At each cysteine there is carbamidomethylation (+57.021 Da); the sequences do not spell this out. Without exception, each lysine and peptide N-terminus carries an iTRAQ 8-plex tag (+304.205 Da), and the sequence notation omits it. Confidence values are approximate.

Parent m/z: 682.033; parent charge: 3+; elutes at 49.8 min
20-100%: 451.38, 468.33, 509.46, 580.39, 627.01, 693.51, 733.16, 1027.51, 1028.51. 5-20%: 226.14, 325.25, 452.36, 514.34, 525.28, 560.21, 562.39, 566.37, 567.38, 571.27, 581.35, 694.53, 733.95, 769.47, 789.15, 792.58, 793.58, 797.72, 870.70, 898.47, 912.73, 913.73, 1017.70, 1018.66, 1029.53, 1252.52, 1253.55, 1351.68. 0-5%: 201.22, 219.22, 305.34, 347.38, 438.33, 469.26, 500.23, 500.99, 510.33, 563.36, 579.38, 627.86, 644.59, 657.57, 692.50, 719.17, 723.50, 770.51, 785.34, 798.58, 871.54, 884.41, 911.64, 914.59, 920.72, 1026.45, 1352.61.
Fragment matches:
451.38	y1
226.14	y1(2+)
580.39	y2
693.51	y3
347.38	y3(2+)
792.58	y4
920.72	y5
1017.70	y6
509.46	y6(2+)
789.15	y11(2+)
468.33	b1
525.28	b2
769.47	b4
898.47	b5
1027.51	b6
514.34	b6(2+)
1252.52	b8
627.01	b8(2+)
1351.68	b9
733.16	b10(2+)
797.72	b11(2+)
562.39	y2-18
452.36	y1+i
469.26	b1+i
581.35	y2+i
694.53	y3+i
770.51	b4+i
793.58	y4+i
1018.66	y6+i
1028.51	b6+i
1253.55	b8+i
1352.61	b9+i
Rank 1: YGPM[Oxidation]EEPQVIEK (secure, 99%)
Chemical formula: C77[13C]14H146N20[15N]2O28S; Intensity explained: 81%; Backbone bonds with an ion: 10 of 11; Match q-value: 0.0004

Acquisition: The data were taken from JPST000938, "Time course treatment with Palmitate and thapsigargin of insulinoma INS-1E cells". The sample material stems from Rattus rattus. Recorded for this sample: material: INS-1E insulinoma cells; strain: INS-1E. Proteins were proteolysed with trypsin. These are CID spectra acquired on LTQ Orbitrap Velos. Fragment m/z values are accurate only to about 0.5.